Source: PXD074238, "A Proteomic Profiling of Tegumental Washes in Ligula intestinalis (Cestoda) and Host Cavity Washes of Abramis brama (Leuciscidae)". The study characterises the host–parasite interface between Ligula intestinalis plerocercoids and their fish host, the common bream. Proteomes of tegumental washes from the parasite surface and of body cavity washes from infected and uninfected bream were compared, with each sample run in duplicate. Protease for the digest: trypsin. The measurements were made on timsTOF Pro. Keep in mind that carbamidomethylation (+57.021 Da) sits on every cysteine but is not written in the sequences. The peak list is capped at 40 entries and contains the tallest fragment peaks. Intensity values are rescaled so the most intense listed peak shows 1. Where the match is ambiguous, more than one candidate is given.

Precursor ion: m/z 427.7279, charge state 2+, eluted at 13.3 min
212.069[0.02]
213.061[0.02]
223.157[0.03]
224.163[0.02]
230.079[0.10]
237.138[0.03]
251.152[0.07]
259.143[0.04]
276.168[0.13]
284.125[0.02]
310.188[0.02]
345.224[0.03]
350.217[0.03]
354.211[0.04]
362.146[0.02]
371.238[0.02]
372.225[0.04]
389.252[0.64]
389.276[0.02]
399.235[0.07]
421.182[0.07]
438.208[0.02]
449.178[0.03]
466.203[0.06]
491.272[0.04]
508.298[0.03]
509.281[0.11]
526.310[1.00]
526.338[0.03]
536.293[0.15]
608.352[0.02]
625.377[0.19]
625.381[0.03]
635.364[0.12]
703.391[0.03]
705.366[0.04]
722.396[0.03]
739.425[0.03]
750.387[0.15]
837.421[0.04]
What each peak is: 276.168 -> y2, 389.252 -> y3, 526.310 -> y4, 625.377 -> y5, 739.425 -> y6, 230.079 -> b2, 466.203 -> b4, 259.143 -> y2-NH3, 371.238 -> y3-H2O, 372.225 -> y3-NH3, 508.298 -> y4-H2O, 509.281 -> y4-NH3, 608.352 -> y5-NH3, 722.396 -> y6-NH3, 212.069 -> b2-H2O, 449.178 -> b4-NH3, 438.208 -> a4, 223.157 -> int. HL-CO, 237.138 -> int. VH, 251.152 -> int. HL, 350.217 -> int. VHL
Peptide candidates:
- [+27.9949]-SNVHLTR - 85%
Modifications: formylation on the N-terminus; Elemental formula: C35H59N13O12; Intensity explained: 74%; Bonds covered: 5 of 6; Precursor neutral mass: 853.441 Da